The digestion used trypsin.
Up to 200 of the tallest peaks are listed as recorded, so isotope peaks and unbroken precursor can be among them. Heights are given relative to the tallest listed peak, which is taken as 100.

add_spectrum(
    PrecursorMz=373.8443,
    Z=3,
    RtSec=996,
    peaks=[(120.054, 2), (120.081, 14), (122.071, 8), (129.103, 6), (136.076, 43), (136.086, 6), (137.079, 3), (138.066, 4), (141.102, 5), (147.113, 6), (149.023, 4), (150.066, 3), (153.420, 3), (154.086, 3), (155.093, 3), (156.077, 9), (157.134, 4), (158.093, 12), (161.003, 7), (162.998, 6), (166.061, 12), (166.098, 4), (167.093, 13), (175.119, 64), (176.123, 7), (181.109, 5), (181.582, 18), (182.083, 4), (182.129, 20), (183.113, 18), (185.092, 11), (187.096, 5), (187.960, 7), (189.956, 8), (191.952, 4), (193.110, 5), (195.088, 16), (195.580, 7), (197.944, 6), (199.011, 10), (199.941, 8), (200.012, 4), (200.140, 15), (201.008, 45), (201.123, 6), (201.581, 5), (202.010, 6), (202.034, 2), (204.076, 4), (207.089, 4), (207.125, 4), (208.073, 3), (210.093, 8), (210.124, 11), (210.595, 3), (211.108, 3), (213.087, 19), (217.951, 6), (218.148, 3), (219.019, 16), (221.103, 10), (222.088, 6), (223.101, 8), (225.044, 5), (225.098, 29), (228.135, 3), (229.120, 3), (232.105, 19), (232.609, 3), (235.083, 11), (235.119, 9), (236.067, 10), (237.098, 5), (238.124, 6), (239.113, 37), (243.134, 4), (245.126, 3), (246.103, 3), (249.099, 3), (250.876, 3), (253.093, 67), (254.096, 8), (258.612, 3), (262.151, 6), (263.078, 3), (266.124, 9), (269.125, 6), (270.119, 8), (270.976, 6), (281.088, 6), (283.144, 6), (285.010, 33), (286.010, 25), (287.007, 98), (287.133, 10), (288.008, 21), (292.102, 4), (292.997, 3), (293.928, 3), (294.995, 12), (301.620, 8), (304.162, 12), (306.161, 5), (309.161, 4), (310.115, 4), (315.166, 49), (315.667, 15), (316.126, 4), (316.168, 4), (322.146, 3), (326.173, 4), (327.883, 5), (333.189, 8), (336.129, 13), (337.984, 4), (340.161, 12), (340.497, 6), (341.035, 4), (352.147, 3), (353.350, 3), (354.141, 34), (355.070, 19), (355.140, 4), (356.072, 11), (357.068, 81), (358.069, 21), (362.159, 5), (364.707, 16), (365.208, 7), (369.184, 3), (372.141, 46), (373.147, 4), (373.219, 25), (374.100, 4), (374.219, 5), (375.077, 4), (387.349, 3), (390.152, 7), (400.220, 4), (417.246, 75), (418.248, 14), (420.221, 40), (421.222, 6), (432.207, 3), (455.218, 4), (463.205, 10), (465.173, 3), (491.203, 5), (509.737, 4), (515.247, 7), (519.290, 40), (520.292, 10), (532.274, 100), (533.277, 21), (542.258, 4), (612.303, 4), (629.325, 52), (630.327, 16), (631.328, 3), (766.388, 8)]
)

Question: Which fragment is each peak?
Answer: y1+ (175.119) | y2+ (304.162) | y3+ (417.246) | y4+ (532.274) | y5+ (629.325) | y5++ (315.166) | y6+ (766.388) | y8++ (509.737) | y8+++ (340.161) | b2+ (239.113) | b3+ (354.141) | b4+ (491.203) | b4++ (246.103) | b6++ (352.147) | y1-NH3+ (158.093) | y2-NH3+ (287.133) | y3-NH3+ (400.220) | y4-NH3+ (515.247) | y5-NH3+ (612.303) | y5-H2O++ (306.161) | y7-H2O++ (432.207) | b2-H2O+ (221.103) | b3-H2O+ (336.129) | b4-H2O++ (237.098) | a4+ (463.205) | PDL internal (326.173) | HDH internal (390.152) | DHPD internal (465.173) | y1+ 13C (176.123) | y5++ 13C (315.667) | y5++ 13C2 (316.168) | y8+++ 13C (340.497) | y3+ 13C (418.248) | y4+ 13C (533.277) | y5+ 13C (630.327) | y5+ 13C2 (631.328)

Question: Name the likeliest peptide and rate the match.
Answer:
#1 THDHPDLER, 99%